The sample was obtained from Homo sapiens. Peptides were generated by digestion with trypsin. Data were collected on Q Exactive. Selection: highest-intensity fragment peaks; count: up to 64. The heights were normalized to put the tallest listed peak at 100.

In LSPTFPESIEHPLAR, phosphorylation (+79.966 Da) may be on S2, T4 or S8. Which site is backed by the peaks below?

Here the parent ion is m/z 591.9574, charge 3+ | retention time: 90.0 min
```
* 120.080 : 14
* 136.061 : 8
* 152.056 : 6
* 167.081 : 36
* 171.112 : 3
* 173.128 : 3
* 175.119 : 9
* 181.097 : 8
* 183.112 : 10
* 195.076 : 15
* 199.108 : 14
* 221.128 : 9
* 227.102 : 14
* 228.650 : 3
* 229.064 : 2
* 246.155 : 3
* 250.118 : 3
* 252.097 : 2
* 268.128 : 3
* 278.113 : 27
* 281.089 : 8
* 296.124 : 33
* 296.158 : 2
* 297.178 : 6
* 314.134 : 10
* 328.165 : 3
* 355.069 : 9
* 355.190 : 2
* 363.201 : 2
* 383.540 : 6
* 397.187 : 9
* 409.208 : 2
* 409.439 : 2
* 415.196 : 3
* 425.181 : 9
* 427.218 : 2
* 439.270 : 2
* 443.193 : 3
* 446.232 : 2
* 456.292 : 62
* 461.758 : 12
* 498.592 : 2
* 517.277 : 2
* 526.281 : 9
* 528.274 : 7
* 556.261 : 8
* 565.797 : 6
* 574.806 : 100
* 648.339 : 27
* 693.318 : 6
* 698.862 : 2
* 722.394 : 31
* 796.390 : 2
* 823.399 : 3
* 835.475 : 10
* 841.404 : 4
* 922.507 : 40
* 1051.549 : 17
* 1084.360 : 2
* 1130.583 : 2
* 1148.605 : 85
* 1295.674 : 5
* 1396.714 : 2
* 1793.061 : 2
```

Judged by b2 at 281.089, y12^2 at 698.862 and y12 at 1396.714, the fit is to S2 and not to T4. Localization to S2 is in line with y10^2 at 574.806, y8 at 922.507 and y10 at 1148.605; localization to S8 is not. The site of modification is S2; the peptide is LS[+79.9663]PTFPESIEHPLAR.

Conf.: near certain
Annotated peaks:
- 175.119: y1
- 246.155: y2
- 456.292: y4
- 228.650: y4^2
- 297.178: y5^2
- 722.394: y6
- 835.475: y7
- 922.507: y8
- 461.758: y8^2
- 1051.549: y9
- 526.281: y9^2
- 1148.605: y10
- 574.806: y10^2
- 1295.674: y11
- 648.339: y11^2
- 1396.714: y12
- 698.862: y12^2
- 498.592: y13^3
- 281.089: b2
- 439.270: y4-NH3
- 517.277: y9-H2O^2
- 1130.583: y10-H2O
- 565.797: y10-H2O^2
- 183.112: b2-H3PO4
- 528.274: b5-H3PO4
- 841.404: b8-H3PO4
- 171.112: int PT-CO
- 181.097: int PT-H2O
- 199.108: int PT
- 227.102: int PE
- 296.124: int PES-H2O
- 314.134: int PES
- 427.218: int PESI
- 556.261: int PESIE
- 693.318: int PESIEH
- 120.080: imm(F)